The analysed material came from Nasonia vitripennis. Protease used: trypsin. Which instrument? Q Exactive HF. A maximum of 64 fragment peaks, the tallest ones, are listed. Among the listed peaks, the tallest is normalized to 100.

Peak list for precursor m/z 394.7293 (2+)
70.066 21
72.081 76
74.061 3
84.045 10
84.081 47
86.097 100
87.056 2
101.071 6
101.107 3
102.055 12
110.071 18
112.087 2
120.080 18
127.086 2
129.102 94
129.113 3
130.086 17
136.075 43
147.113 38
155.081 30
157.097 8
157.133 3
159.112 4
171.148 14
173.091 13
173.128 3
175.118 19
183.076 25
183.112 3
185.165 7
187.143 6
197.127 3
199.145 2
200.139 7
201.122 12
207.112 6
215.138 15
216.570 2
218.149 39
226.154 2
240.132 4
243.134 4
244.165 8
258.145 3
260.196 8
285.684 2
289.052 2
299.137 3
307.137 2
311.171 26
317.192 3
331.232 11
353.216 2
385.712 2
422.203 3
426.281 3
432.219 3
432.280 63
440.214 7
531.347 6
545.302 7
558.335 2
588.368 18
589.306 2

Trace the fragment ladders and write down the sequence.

Precursor: m/z 394.7293; charge: 2+; neutral mass: 787.444 Da.

y ladder, starting at 19.018 for water plus a proton, read from the C-terminus:
y1 147.113: +128.095 = K
y2 218.149: +71.036 = A
y3 331.232: +113.083 = L/I
y4 432.280: +101.048 = T
y5 531.347: +99.067 = V
y6 588.368: +57.021 = G
Gap from the last y ion to MH+: 200.08 = a gap that fits A + E (order open)

Partial sequence: [200.08 Da]GVTLAK. Leu and Ile weigh the same, so both are written L.

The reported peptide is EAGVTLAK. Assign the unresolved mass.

The gap of 200.08 is EA, calculated 200.080.
Calculated mass 787.444 Da; observed 787.444 Da.

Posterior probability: 0.99
Ions assigned:
- 72.081: imm(V)
- 74.061: imm(T)
- 84.045: imm(E-H2O)
- 84.081: imm(K-NH3)
- 86.097: imm(L/I)
- 101.107: imm(K)
- 102.055: a1
- 129.102: y1-H2O
- 130.086: y1-NH3
- 147.113: y1
- 157.097: int(GV)
- 173.091: a2
- 183.076: b2-H2O
- 187.143: int(TL-CO)
- 197.127: int(TL-H2O)
- 200.139: y2-H2O
- 201.122: y2-NH3
- 215.138: int(TL)
- 218.149: y2
- 240.132: int(GVT-H2O)
- 258.145: int(GVT)
- 285.684: y6-H2O++
- 331.232: y3
- 432.280: y4
- 440.214: b5-H2O
- 531.347: y5
- 588.368: y6